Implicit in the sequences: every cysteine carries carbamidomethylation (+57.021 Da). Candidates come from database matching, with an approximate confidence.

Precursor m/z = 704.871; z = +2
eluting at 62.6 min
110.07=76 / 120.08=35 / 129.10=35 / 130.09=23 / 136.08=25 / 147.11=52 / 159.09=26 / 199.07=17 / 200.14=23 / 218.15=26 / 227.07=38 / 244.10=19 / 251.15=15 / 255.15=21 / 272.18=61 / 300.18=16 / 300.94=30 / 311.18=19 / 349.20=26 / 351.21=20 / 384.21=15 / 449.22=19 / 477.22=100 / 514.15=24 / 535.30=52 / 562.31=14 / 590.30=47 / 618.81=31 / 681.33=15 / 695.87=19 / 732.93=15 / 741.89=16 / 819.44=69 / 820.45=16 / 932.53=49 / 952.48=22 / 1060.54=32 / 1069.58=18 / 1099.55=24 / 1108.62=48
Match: EN[Ammonia-loss]IHIILEDMAK
Probability correct: 0.70
Fragment matches: y1 147.11 | y2 218.15 | y3 349.20 | y7 819.44 | y8 932.53 | y9 1069.58 | y9^2 535.30 | b2 227.07 | b4 477.22 | b5 590.30 | b9 1060.54 | y1-H2O 129.10 | y1-NH3 130.09 | y2-H2O 200.14 | a2 199.07 | a4 449.22 | a5 562.31 | precursor-H2O^2 695.87 | internal IH 251.15 | Imm-H 110.07

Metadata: Sample details: material: bacterial cells; medium: meat simulation medium; time: exponential growth phase. The sample was digested using trypsin. Instrument: Q Exactive HF-X; fragmentation: HCD.